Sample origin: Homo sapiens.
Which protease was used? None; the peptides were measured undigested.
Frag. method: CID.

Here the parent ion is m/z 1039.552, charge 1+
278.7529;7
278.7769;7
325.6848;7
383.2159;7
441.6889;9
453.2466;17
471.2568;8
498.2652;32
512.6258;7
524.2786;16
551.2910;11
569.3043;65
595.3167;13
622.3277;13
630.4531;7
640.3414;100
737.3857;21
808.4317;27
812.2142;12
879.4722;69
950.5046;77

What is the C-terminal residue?
Alanine, A.

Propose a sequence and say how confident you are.
#1 AAAAAAAAAPAAAA (confident)

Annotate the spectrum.
471.26 -> y6, 498.27 -> b7, 551.29 -> b8-H2O, 569.30 -> b8, 622.33 -> b9-H2O, 640.34 -> b9, 808.43 -> b11, 879.47 -> b12, 950.50 -> b13

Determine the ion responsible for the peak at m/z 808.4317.
m/z 808.4317 is b11: the first 11 residues (AAAAAAAAAPA), charge 1+.